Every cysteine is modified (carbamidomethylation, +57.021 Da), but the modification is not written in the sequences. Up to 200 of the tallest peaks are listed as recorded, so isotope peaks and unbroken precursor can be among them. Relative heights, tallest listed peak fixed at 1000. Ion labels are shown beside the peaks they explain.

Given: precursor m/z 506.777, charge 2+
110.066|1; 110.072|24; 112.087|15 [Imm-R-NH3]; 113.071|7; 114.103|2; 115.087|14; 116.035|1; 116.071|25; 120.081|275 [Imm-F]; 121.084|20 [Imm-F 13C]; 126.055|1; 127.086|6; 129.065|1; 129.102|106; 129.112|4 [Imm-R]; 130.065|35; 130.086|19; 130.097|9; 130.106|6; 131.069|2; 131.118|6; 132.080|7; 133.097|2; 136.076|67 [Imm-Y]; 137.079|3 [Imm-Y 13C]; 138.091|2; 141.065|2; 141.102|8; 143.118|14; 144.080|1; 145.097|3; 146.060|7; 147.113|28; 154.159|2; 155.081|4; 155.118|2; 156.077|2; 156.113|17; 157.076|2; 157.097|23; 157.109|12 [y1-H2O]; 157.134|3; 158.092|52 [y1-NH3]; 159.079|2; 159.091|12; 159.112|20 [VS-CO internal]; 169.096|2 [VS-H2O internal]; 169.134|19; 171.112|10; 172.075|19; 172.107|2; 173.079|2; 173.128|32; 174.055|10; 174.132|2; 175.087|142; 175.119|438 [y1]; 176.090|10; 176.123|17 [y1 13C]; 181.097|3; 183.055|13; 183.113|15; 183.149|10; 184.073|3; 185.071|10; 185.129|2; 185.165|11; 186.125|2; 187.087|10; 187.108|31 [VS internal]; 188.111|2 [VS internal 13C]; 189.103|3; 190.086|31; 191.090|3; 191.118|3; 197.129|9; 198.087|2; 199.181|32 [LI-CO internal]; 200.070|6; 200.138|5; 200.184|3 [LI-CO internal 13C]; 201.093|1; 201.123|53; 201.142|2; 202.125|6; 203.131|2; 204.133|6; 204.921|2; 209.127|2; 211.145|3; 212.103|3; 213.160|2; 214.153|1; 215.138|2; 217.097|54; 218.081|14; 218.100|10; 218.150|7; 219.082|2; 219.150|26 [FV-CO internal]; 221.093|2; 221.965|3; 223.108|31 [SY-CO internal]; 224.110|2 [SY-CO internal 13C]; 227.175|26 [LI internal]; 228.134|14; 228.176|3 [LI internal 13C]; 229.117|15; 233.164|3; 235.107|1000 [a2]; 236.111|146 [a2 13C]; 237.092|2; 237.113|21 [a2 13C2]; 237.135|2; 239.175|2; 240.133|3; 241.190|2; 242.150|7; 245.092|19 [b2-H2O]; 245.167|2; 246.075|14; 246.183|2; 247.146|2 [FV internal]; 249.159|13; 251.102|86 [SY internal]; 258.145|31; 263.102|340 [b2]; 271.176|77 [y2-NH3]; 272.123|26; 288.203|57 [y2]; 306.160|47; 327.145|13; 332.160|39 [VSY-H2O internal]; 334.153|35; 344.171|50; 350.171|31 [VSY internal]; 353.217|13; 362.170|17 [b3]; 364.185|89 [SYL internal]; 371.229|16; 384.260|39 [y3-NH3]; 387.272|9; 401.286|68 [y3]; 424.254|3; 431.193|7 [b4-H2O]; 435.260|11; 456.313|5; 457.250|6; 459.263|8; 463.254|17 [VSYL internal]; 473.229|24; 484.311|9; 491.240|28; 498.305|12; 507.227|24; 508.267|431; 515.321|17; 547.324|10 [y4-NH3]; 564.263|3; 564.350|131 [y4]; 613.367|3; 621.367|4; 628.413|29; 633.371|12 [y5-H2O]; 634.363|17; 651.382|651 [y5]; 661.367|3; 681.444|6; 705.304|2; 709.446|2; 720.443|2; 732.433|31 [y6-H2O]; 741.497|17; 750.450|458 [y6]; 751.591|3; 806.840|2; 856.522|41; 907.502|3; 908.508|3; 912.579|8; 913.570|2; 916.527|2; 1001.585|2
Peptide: DFVSYLIR (confident)
Modifications: none | Elemental formula: C48H73N11O13 | Backbone bonds with an ion: 6 of 7 | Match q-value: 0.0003 | Neutral mass: 1011.539 Da | Residues the ladder does not order: D1-F2

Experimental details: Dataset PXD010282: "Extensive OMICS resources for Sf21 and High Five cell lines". The study's record names Spodoptera frugiperda and Trichoplusia ni. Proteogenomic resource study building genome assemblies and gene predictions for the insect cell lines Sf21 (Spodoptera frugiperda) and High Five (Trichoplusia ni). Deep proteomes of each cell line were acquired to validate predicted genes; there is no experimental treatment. Protein digestion was performed with trypsin. Fragment m/z values are singly charged equivalents where a charge could be assigned, and as recorded otherwise.